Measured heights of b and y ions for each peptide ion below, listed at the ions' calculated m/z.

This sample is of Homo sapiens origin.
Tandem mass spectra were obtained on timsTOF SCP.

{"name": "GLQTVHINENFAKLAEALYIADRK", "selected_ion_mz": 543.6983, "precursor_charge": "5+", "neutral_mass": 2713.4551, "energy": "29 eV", "mz_values": [949.5466,883.4652,878.5094,863.4734,818.9439,765.4254,731.4248,726.8834,636.3464,602.3621,575.3168,489.2780,475.2769,432.2403,418.2408,383.2163,303.2139,301.6847], "intensity_values": [16,27,18,15,34,22,10,16,14,75,44,100,15,3,26,26,26,25], "ion": ["y8","b16++","y7","b8","b15++","y6","y13++","b13++","b6","y5","y10++","y4","y8++","b8++","y3","y6++","y2","y5++"]}

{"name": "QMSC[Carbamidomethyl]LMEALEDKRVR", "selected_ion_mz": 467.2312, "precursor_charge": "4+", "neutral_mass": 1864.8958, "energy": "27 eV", "mz_values": [558.3120,507.1690,493.7907,274.1874,260.1064], "intensity_values": [52,22,84,100,25], "ion": ["y9++","b4","y8++","y2","b2"]}

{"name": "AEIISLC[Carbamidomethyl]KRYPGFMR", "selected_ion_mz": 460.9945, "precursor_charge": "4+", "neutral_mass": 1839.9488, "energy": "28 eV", "mz_values": [926.4665,820.9418,770.3654,764.3998,707.8577,664.3417,607.7997,607.3021,527.7844,510.2493,463.7369,458.2520,427.2551], "intensity_values": [42,34,38,92,90,72,100,41,72,18,54,52,37], "ion": ["y7","y13++","y6","y12++","y11++","y10++","y9++","y5","y8++","y4","y7++","b8++","b4"]}

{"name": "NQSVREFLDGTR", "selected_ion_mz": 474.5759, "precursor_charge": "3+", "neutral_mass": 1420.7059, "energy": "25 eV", "mz_values": [837.4101,708.3675,590.3094,561.2991,497.2592,448.2150,333.1881,281.1532], "intensity_values": [47,29,71,11,60,34,100,52], "ion": ["y7","y6","y10++","y5","y8++","y4","y3","y5++"]}

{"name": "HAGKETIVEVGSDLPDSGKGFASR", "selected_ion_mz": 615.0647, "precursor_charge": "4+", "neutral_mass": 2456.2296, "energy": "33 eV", "mz_values": [1021.5062,924.4534,811.3945,809.4265,737.3940,722.3944,697.3389,665.3729,625.3122,624.3100,567.7988,537.2780,523.2623,511.2567,483.2562,480.2565,462.7303,405.2169,394.2197,369.2007,333.1901], "intensity_values": [30,43,47,43,46,91,71,51,83,94,65,53,72,63,86,58,97,54,100,72,84], "ion": ["y10","y9","y16++","y8","b7","y7","y14++","y6","y12++","b6","y11++","y5","b5","y10++","b9++","y4","y9++","y8++","b4","b7++","y6++"]}

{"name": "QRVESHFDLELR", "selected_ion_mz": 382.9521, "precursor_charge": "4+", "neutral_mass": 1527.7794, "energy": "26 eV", "mz_values": [999.4643,792.4250,737.3689,645.3566,600.3100,556.7778,530.3297,513.2780,508.7616,500.2358,442.7223,417.2456,384.2354,288.2030,285.1670,257.1426], "intensity_values": [12,19,25,45,34,100,6,7,40,43,62,42,30,58,35,36], "ion": ["b8","y6","b6","y5","b5","b9++","y4","b4","y8++","b8++","b7++","y3","b3","y2","b2","b4++"]}

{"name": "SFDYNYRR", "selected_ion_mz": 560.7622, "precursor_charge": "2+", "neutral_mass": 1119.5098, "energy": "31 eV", "mz_values": [946.4053,886.4166,790.3043,771.3896,627.2409,608.3263,513.1980,494.2834,350.1347,235.1077], "intensity_values": [51,14,29,49,29,58,11,64,100,83], "ion": ["b7","y6","b6","y5","b5","y4","b4","y3","b3","b2"]}

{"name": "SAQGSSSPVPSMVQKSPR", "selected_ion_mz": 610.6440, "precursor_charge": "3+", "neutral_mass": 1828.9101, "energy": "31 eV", "mz_values": [1029.5510,932.4982,845.4662,801.3737,772.3985,743.8878,714.4257,702.3053,700.3718,656.8557,615.3573,613.3397,515.2791,487.2987,466.7527,431.1885,359.2037,344.1565,287.1350], "intensity_values": [24,38,40,35,41,57,42,35,37,17,35,26,100,16,53,24,41,32,63], "ion": ["y9","y8","y7","b9","y15++","y14++","y6","b8","y13++","y12++","y5","y11++","y9++","y4","y8++","b5","y3","b4","b3"]}

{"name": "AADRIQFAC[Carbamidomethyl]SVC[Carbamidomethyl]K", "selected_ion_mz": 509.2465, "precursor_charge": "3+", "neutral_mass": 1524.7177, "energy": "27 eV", "mz_values": [873.4577,871.3801,802.4206,727.8476,724.3116,692.3290,655.3522,653.2745,634.8156,527.2936,517.2478,493.2439,437.2325,414.2096,406.2119,401.7140,328.1797,327.1409,307.1435], "intensity_values": [42,62,62,34,34,100,27,58,28,50,50,33,53,67,66,38,59,39,65], "ion": ["b8","y7","b7","y12++","y6","y11++","b6","y5","y10++","b5","b9++","y4","b8++","b4","y3","b7++","b6++","y5++","y2"]}

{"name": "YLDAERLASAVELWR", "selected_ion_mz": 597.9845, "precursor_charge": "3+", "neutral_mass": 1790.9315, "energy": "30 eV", "mz_values": [932.4836,931.4996,860.4625,814.9414,758.3994,748.3624,702.3933,700.8859,665.3673,603.3250,600.8460,474.2823,392.1816,387.2189,361.1983,277.1547], "intensity_values": [11,17,31,13,100,5,17,40,37,43,35,22,36,27,19,33], "ion": ["b8","y8","y7","y14++","y13++","b6","y5","y12++","y11++","y4","y10++","y3","b3","y6++","y2","b2"]}

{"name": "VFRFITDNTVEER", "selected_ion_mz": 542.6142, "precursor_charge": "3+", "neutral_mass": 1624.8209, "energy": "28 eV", "mz_values": [993.5153,963.4378,879.4723,862.3901,764.4454,747.3632,663.3977,633.3203,550.3137,532.2725,497.2613,433.2041,403.2452,382.7263,304.1616], "intensity_values": [19,21,36,32,18,26,14,31,20,45,35,100,9,42,55], "ion": ["b8","y8","b7","y7","b6","y6","b5","y5","b4","y4","b8++","y3","b3","b6++","y2"]}